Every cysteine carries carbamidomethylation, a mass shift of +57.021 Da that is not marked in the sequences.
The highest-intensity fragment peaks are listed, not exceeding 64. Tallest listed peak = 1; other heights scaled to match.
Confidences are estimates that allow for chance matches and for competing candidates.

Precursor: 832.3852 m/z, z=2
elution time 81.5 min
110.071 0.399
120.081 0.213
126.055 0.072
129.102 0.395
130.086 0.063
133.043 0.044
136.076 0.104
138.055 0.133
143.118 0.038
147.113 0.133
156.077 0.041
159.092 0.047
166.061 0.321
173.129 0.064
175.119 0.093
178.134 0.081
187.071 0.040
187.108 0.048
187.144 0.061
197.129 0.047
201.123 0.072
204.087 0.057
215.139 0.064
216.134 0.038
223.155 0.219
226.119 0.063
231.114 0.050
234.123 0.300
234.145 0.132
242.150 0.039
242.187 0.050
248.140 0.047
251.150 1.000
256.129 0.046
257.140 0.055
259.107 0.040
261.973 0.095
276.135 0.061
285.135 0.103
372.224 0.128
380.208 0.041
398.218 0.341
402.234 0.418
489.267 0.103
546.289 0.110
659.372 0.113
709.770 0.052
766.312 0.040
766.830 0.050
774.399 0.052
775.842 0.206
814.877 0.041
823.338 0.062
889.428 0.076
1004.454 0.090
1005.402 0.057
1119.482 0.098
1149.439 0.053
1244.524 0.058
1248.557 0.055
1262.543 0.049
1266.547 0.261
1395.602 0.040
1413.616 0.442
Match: LHFFDDDDLGSPASK
How sure: 0.99
Also possible: none in contention
Precursor error: +2.0 ppm | Bonds covered: 13 of 14 | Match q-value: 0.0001 | From protein: RP1 like 1 (RP1L1, E1BN32) | Organism: Bos taurus | Observed mass: 1662.756 Da | Order not shown by the fragments: P12-A13
Annotation: 110.07 Imm-H; 120.08 Imm-F; 129.10 y1-18; 130.09 y1-17; 147.11 y1; 216.13 y2-18; 223.16 a2; 234.15 y2; 251.15 b2; 256.13 int(SPA); 257.14 int(HF-28); 285.14 int(HF); 380.21 b3-18; 398.22 b3; 402.23 y4; 489.27 y5; 546.29 y6; 659.37 y7; 766.83 y14-18(2+); 774.40 y8; 775.84 y14(2+); 889.43 y9; 1004.45 y10; 1005.40 b8; 1119.48 y11; 1244.52 b11-18; 1262.54 b11; 1266.55 y12; 1395.60 y13-18; 1413.62 y13

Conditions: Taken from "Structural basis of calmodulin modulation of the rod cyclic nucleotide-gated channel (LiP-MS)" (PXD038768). The origin of the sample is Bos taurus. Limited proteolysis coupled to mass spectrometry (LiP-MS) was used to map structural changes in the rod cyclic nucleotide-gated channel when it binds calmodulin, directly in native bovine rod outer segment membranes. Membrane suspensions were incubated with increasing amounts of calmodulin (0-3 ug) and briefly digested with proteinase K (LiP), or mock-treated with water as trypsin-only controls, in quadruplicates. The digestion used trypsin. For these measurements the instrument was Orbitrap Exploris 480 and fragmentation was done by HCD.